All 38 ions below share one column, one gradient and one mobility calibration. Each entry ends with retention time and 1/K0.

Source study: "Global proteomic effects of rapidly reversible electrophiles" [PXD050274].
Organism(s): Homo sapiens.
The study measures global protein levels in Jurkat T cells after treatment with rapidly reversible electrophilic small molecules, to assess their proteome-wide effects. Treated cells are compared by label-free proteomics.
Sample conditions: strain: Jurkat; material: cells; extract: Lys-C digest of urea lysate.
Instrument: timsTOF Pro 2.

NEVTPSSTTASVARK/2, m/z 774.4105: 17.0 min, 1/K0 1.020
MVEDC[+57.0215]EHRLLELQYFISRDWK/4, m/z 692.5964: 42.4 min, 1/K0 0.929
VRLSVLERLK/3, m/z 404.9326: 27.6 min, 1/K0 0.746
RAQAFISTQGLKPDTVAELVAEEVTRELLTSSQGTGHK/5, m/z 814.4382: 49.2 min, 1/K0 1.061
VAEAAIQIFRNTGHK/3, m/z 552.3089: 27.9 min, 1/K0 0.816
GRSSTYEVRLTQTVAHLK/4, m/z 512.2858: 26.7 min, 1/K0 0.818
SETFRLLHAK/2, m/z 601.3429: 22.4 min, 1/K0 0.922
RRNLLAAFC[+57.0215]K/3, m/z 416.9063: 25.4 min, 1/K0 0.784
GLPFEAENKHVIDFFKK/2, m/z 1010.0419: 34.6 min, 1/K0 1.213
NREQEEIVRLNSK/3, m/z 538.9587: 19.8 min, 1/K0 0.827
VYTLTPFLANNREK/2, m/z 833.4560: 33.3 min, 1/K0 1.151
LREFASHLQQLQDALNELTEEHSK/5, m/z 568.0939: 41.2 min, 1/K0 0.881
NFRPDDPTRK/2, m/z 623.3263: 15.5 min, 1/K0 0.900
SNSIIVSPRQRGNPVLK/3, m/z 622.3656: 22.9 min, 1/K0 0.870
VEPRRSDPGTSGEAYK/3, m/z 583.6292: 14.1 min, 1/K0 0.813
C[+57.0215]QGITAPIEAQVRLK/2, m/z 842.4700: 30.2 min, 1/K0 1.132
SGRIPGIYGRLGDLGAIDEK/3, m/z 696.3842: 33.7 min, 1/K0 0.939
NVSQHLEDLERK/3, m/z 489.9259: 21.3 min, 1/K0 0.769
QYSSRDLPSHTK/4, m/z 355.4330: 15.3 min, 1/K0 0.716
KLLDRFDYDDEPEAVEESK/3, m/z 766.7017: 29.5 min, 1/K0 0.922
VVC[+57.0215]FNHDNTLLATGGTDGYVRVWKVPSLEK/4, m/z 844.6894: 37.3 min, 1/K0 1.051
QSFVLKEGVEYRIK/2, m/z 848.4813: 27.8 min, 1/K0 1.120
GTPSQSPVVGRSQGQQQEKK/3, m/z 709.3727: 13.8 min, 1/K0 0.927
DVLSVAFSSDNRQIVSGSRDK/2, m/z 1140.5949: 31.7 min, 1/K0 1.261
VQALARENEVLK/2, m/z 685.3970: 22.4 min, 1/K0 1.011
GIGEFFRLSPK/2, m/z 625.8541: 35.9 min, 1/K0 0.974
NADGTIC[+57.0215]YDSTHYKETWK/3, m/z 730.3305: 24.9 min, 1/K0 0.942
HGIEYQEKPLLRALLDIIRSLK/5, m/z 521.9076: 51.8 min, 1/K0 0.835
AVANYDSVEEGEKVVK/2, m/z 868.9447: 24.2 min, 1/K0 1.146
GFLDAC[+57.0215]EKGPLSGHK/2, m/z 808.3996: 26.3 min, 1/K0 1.078
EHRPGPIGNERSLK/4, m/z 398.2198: 15.0 min, 1/K0 0.750
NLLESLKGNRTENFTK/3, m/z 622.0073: 28.4 min, 1/K0 0.896
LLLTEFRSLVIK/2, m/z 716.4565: 41.4 min, 1/K0 1.047
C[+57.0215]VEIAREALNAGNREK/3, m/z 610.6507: 23.2 min, 1/K0 0.893
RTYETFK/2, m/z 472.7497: 16.8 min, 1/K0 0.858
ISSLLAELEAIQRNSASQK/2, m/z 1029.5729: 41.7 min, 1/K0 1.259
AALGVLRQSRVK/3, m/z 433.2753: 19.9 min, 1/K0 0.744
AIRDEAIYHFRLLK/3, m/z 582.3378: 30.7 min, 1/K0 0.878